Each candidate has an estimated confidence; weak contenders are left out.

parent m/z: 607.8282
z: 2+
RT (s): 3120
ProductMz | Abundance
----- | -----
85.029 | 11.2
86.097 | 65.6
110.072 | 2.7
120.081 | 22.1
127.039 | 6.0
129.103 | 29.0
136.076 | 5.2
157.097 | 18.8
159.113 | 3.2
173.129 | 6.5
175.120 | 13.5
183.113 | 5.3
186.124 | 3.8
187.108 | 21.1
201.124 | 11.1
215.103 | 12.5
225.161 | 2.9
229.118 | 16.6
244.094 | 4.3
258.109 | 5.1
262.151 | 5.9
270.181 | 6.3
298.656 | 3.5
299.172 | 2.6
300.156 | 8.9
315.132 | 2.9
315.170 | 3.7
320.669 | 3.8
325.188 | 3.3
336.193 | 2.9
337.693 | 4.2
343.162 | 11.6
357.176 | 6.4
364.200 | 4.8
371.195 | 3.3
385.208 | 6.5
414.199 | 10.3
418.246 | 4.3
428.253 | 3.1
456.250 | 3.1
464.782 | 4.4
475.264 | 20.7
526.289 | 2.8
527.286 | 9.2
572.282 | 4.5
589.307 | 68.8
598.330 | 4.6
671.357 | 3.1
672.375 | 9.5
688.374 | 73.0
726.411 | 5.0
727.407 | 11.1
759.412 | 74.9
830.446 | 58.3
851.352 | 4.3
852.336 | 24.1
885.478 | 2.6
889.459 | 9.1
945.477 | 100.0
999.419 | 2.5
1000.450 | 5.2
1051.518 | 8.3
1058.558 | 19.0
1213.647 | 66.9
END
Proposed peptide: GVIDAAVNGGVSR - 0.99
Chemical formula: C50H87N17O18
Precursor error: +0.3 ppm
Explained intensity: 69%
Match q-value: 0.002
Precursor neutral mass: 1213.642 Da
Annotation:
  86.10 imm. L/I
  129.10 a(2)
  157.10 b(2)
  159.11 VS-CO internal
  175.12 y(1)
  187.11 VS internal
  201.12 ID-CO internal
  229.12 ID internal
  258.11 DAA internal
  262.15 y(2)
  270.18 b(3)
  300.16 IDA internal
  357.18 DAAV internal
  371.20 IDAA internal
  385.21 b(4)
  418.25 y(4)
  428.25 a(5)
  456.25 b(5)
  475.26 y(5)
  527.29 b(6)
  572.28 y(6)-NH3
  589.31 y(6)
  671.36 y(7)-NH3
  688.37 y(7)
  759.41 y(8)
  830.45 y(9)
  945.48 y(10)
  1058.56 y(11)

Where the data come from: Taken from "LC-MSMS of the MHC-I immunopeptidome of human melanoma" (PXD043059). The sample material stems from Homo sapiens. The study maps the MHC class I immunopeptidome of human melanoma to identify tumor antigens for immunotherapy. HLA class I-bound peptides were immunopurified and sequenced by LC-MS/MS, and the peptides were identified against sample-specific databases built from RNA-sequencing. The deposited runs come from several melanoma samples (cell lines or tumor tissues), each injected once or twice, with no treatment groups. Recorded for this sample: extract: MHC class I immunoprecipitated peptides. Peptides analyzed as is, no protease digest. Acquisition was done on orbitrap.